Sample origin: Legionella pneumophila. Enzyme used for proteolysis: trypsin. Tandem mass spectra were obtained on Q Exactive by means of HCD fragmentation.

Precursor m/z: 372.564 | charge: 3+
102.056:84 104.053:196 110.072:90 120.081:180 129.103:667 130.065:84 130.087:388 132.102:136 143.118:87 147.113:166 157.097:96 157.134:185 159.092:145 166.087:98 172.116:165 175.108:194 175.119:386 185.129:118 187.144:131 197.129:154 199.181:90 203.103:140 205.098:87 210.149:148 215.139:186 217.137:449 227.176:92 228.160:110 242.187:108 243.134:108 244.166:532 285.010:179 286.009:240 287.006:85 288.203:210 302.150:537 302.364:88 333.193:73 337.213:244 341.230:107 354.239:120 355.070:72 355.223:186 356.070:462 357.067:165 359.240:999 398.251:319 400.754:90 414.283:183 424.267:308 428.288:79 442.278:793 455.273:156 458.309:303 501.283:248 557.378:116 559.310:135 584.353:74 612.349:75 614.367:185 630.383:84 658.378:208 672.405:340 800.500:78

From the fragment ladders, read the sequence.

Converting the precursor at m/z 372.564 (3+) to neutral mass gives 1114.670 Da.

The y ladder begins at 19.018 (water plus a proton) and is read from the C-terminus:
y1 175.119: +156.101 = R
y2 288.203: +113.084 = L/I
y3 359.240: +71.037 = A
y4 458.309: +99.069 = V
y5 557.378: +99.069 = V
y6 672.405: +115.027 = D
y7 800.500: +128.095 = K
Subtracting the last y ion from MH+: 315.18 = a gap (residues unknown)

Reading the b ions from the N-terminus, with a proton (1.007) as the start:
b2 203.103: +202.096 = possibly A + M, or T + T (order not shown)
b? 559.310: +356.207 = a gap (residues unknown)
b? 658.378: +99.068 = V

Given the precursor mass, the b ion at 203.103 and the y ion at 800.500 break bonds that are 113.08 apart: L/I

From these steps alone: {202.096}LKDVVALR. Each L may be isoleucine.

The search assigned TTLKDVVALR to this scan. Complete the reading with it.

202.096 = TT (calculated 202.095)
Peptide mass: 1114.671 Da (calculated).

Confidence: 99%
Ion assignments: 175.119: y1, 288.203: y2, 359.240: y3, 458.309: y4, 557.378: y5, 672.405: y6, 800.500: y7, 400.754: y7^2, 203.103: b2, 559.310: b5, 658.378: b6, 341.230: y3-H2O, 175.108: a2, 630.383: a6